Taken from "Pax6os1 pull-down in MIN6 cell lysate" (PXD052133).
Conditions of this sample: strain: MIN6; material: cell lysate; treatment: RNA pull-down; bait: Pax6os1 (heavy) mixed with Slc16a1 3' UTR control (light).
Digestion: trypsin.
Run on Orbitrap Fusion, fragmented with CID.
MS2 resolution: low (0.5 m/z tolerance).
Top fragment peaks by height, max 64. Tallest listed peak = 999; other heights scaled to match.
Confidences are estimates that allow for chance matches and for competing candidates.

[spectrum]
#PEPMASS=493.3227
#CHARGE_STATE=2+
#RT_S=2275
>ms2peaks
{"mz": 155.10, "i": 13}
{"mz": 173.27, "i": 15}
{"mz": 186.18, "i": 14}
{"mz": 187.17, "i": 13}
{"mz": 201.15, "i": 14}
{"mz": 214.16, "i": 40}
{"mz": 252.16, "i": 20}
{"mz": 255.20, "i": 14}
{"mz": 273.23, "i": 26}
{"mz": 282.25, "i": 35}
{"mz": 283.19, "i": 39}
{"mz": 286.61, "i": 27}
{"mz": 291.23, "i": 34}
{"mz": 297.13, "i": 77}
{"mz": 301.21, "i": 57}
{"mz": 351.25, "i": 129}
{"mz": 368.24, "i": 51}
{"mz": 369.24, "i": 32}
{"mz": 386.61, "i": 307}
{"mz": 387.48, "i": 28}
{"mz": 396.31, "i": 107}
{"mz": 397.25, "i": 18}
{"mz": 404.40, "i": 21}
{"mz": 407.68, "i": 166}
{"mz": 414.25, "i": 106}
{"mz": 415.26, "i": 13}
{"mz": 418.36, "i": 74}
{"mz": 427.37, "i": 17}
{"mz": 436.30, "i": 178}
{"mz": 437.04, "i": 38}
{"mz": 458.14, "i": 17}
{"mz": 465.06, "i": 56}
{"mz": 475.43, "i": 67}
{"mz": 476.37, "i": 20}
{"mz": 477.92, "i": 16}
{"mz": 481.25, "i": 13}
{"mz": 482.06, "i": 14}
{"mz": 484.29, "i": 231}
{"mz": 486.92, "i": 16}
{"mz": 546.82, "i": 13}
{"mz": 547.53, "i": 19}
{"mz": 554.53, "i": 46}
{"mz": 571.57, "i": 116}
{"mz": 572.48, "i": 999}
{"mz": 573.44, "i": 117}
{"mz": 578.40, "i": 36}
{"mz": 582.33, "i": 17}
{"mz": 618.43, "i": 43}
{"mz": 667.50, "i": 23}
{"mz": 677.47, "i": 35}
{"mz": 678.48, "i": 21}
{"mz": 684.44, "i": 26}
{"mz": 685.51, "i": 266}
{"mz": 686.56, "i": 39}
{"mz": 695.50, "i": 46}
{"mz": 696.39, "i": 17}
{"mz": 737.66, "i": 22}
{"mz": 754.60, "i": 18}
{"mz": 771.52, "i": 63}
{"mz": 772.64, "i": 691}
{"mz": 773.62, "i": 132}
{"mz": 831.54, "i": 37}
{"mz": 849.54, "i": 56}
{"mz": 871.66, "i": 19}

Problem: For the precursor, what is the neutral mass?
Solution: The neutral mass is 984.631 Da, from (m/z − 1.00728) × 2.

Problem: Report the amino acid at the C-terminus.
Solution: Residue: lysine (K).

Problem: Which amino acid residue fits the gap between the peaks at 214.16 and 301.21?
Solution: Observed 87.05, residue mass 87.03, matched to serine (S).

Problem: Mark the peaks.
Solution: 291.23 [y2], 404.40 [y3], 475.43 [y4], 572.48 [y5], 685.51 [y6], 772.64 [y7], 386.61 [y7++], 436.30 [y8++], 465.06 [y9++], 214.16 [b3], 301.21 [b4], 414.25 [b5], 695.50 [b8], 831.54 [b9], 283.19 [b4-H2O], 396.31 [b5-H2O], 677.47 [b8-H2O], 484.29 [parent-H2O++], 397.25 [b5-H2O isotope], 415.26 [b5 isotope], 476.37 [y4 isotope], 573.44 [y5 isotope], 686.56 [y6 isotope], 696.39 [b8 isotope], 773.62 [y7 isotope]

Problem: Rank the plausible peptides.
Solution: GGVSLPALK(+8)K(+8)
Probability: 0.99
Runners-up: none

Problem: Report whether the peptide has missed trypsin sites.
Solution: None.